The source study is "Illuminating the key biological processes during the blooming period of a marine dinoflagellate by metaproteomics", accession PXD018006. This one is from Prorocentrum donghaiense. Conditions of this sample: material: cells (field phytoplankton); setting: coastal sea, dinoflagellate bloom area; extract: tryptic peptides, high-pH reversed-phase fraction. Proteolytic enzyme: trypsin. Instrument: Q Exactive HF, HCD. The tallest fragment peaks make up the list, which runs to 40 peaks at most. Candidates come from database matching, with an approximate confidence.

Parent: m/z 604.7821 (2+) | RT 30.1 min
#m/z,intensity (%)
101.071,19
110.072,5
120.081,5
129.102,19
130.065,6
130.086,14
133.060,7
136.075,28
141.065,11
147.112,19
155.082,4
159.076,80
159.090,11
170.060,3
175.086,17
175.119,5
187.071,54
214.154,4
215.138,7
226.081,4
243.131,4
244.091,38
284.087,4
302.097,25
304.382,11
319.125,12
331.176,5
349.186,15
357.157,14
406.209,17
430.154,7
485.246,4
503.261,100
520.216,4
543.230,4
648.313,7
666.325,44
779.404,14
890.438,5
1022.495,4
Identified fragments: 101.07 = Imm-Q | 129.10 = y1-H2O | 130.09 = y1-NH3 | 136.08 = Imm-Y | 147.11 = y1 | 155.08 = int PG | 159.08 = a2 | 159.09 = Imm-W | 187.07 = b2 | 244.09 = int DQ | 284.09 = b3-H2O | 302.10 = b3 | 331.18 = y2-H2O | 349.19 = y2 | 357.16 = int PGW(ox) | 406.21 = y3 | 430.15 = b4 | 485.25 = y4-H2O | 503.26 = y4 | 520.22 = int YPGW(ox) | 543.23 = b5 | 666.33 = y5 | 779.40 = y6 | 890.44 = y7-NH3 | 1022.50 = y8
Match: DADQIYPGW(ox)K, high, 90%
Modified residues: oxidation on W9; Chemical formula: C55H77N13O18; Precursor error: -1.1 ppm; Explained intensity: 84%; Observed mass: 1207.550 Da